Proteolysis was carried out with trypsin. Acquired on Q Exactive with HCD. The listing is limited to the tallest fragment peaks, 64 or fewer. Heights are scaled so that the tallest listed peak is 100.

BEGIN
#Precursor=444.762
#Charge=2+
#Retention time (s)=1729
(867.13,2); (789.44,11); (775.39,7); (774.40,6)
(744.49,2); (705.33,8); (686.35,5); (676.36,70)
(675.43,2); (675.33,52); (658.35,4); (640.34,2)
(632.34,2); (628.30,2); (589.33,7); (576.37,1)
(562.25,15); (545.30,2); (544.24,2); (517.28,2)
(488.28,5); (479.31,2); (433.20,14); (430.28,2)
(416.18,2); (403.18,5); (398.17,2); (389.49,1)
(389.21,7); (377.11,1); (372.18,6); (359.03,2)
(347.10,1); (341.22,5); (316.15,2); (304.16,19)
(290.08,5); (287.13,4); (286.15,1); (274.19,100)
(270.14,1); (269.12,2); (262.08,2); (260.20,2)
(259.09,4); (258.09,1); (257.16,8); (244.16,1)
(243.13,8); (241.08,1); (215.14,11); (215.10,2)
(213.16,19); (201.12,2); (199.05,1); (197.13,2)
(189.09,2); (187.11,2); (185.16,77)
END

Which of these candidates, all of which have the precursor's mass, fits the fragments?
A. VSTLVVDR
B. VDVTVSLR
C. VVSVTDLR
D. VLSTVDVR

Pick D, VLSTVDVR. The counts of b and y ions that match are 4 for A, 2 for B, 1 for C and 7 for D.

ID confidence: very high, 99%
Fragment matches:
- a2, 185.16
- internal-VD-CO, 187.11
- internal-ST, 189.09
- internal-LS, 201.12
- b2, 213.16
- internal-VD, 215.10
- y2-NH3, 257.16
- y2, 274.19
- internal-TVD, 316.15
- y3-NH3, 372.18
- y3, 389.21
- internal-STVD, 403.18
- y4, 488.28
- y5, 589.33
- y6-H2O, 658.35
- y6, 676.36
- y7, 789.44
Probably co-isolated: LVLEEER (2+), giving y2 304.16, y3 433.20, y4 562.25, y5 675.33, y6 774.40